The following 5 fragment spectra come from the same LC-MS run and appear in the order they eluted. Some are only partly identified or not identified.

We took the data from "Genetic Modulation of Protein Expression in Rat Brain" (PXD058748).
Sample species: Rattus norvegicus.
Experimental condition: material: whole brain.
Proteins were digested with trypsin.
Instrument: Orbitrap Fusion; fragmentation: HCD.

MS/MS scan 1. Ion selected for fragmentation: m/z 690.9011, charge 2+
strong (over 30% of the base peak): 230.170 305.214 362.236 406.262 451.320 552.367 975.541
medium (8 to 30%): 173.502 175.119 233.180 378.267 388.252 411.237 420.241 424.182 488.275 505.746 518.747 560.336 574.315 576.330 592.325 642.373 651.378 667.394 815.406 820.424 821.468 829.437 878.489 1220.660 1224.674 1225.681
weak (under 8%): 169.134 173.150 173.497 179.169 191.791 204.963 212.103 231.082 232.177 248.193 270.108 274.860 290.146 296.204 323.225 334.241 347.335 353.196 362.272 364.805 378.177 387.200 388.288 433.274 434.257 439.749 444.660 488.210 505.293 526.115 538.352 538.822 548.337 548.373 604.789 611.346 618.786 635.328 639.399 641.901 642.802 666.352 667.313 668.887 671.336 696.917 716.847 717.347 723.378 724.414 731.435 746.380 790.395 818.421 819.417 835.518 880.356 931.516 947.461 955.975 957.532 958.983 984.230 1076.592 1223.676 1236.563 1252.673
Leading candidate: (+304.21)-TPGPGDTK(+304.21), very likely
Share of listed intensity explained: 44%
From protein: Vesicular membrane protein p24 (Predicted), isoform CRA_a (Nrsn1, A6KLD9)
Location: 172-179
Taxon: Rattus norvegicus
Explained peaks: 212.103: int. GPG; 270.108: int. PGD; 305.214: tag ion; 378.267: a1; 406.262: b1; 411.237: y5^2; 424.182: int. PGPGD; 439.749: y6^2; 451.320: y1; 488.275: y7^2; 552.367: y2; 560.336: b3; 667.394: y3; 724.414: y4; 821.468: y5; 829.437: b6; 878.489: y6; 957.532: y7-18; 975.541: y7

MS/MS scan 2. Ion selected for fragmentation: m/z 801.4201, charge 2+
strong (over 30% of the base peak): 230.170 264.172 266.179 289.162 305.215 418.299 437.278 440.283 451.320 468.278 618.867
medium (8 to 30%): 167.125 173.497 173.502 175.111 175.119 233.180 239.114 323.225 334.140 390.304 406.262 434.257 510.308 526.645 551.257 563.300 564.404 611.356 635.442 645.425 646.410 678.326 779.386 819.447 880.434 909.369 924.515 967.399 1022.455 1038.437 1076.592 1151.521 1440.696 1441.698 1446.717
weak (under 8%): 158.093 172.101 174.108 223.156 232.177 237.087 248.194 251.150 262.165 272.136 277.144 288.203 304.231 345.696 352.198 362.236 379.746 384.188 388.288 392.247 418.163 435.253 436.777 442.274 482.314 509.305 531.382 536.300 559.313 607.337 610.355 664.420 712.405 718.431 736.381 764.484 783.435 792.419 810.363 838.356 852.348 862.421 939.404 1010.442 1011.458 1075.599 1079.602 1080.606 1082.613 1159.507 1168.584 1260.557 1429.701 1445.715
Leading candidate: (+304.21)-EEDC(+57.02)AELK(+304.21), toss-up / (+304.21)-EEDC(+57.02)EALK(+304.21), long shot
Explained peaks (first sequence): 305.215: tag ion; 406.262: a1; 434.257: b1; 451.320: y1; 563.300: b2; 564.404: y2; 678.326: b3; 764.484: y4; 792.419: precursor-18^2; 810.363: a4; 838.356: b4; 924.515: y5; 1010.442: a6; 1038.437: b6; 1151.521: b7; 1168.584: y7

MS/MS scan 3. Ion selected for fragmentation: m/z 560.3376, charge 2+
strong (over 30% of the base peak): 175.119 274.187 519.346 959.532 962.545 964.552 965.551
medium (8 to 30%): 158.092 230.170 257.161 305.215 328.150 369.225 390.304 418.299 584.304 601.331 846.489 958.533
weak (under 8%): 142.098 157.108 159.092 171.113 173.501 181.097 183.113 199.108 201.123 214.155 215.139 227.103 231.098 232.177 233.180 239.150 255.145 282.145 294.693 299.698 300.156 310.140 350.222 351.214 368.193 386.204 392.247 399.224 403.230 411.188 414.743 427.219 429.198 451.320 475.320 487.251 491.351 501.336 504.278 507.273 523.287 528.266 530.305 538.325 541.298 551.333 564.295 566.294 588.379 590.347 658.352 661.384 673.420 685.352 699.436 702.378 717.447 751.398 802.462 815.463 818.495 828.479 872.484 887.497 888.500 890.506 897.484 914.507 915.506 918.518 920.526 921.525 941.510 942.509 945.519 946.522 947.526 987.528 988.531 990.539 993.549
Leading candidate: (+304.21)-LTPTEVR, very likely
Share of listed intensity explained: 52%
From protein: Proteasome subunit alpha type-2 (Psma2, P17220)
Location: 221-227
Taxon: Rattus norvegicus
Explained peaks: 157.108: y1-18; 158.092: y1-17; 171.113: int. TP-28; 175.119: y1; 181.097: int. TP-18; 199.108: int. TP; 231.098: int. TE; 257.161: y2-17; 274.187: y2; 282.145: int. TPT-18; 300.156: int. TPT; 305.215: tag ion; 310.140: int. PTE-18; 328.150: int. PTE; 386.204: y3-17; 390.304: a1; 403.230: y3; 418.299: b1; 427.219: int. PTEV; 429.198: int. TPTE; 487.251: y4-17; 491.351: a2; 501.336: b2-18; 504.278: y4; 519.346: b2; 551.333: precursor-18^2; 584.304: y5-17; 601.331: y5; 685.352: y6-17; 699.436: b4-18; 702.378: y6; 717.447: b4; 818.495: a5; 828.479: b5-18; 846.489: b5

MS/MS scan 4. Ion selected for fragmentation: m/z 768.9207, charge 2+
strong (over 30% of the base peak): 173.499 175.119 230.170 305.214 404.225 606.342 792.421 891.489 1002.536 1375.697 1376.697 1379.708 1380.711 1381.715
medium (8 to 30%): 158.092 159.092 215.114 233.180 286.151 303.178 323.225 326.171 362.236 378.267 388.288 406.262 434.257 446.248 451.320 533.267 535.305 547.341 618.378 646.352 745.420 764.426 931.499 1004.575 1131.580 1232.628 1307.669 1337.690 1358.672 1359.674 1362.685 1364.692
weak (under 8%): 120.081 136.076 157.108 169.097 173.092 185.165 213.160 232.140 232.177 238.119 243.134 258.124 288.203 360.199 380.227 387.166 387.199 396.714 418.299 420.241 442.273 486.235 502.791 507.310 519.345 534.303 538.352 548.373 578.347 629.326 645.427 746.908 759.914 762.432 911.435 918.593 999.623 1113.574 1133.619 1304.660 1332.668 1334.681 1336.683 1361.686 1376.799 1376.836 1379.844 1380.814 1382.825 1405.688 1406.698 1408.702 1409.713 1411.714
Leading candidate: (+304.21)-TEAWVLETAGR, near certain
Share of listed intensity explained: 40%
Explained peaks: 157.108: y1-18; 158.092: y1-17; 159.092: imm. W; 175.119: y1; 215.114: y2-17; 232.140: y2; 286.151: y3-17; 303.178: y3; 305.214: tag ion; 378.267: a1; 387.166: int. EAW; 387.199: y4-17; 404.225: y4; 406.262: b1; 486.235: int. EAWV; 507.310: a2; 533.267: y5; 535.305: b2; 578.347: a3; 606.342: b3; 629.326: y6-17; 646.352: y6; 745.420: y7; 759.914: precursor-18^2; 764.426: a4; 792.421: b4; 891.489: b5; 931.499: y8; 1002.536: y9; 1004.575: b6; 1113.574: y10-18; 1131.580: y10; 1133.619: b7

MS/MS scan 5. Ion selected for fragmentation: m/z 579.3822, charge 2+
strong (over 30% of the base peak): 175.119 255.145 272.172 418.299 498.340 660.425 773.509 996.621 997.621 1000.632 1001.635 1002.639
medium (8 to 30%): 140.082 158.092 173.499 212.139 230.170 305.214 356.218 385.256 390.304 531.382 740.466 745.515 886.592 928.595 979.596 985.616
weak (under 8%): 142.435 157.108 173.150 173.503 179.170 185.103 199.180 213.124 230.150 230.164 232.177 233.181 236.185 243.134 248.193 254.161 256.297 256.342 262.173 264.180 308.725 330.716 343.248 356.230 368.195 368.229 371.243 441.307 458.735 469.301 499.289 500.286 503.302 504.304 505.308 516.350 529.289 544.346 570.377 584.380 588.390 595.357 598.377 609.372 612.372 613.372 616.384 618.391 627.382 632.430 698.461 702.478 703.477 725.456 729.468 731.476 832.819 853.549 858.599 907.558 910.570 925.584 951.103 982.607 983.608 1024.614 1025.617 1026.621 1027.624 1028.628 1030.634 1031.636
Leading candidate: (+304.21)-ILELIPR, long shot / (+304.21)-LLELLPR, long shot / (+304.21)-ILELLPR, long shot
Explained peaks (first sequence): 157.108: y1-18; 158.092: y1-17; 175.119: y1; 243.134: int. LE; 254.161: y2-18; 255.145: y2-17; 272.172: y2; 305.214: tag ion; 356.218: int. LEL; 368.229: y3-17; 385.256: y3; 390.304: a1; 418.299: b1; 469.301: int. LELI; 498.340: y4; 531.382: b2; 570.377: precursor-18^2; 609.372: y5-18; 627.382: y5; 632.430: a3; 660.425: b3; 740.466: y6; 745.515: a4; 773.509: b4; 858.599: a5; 886.592: b5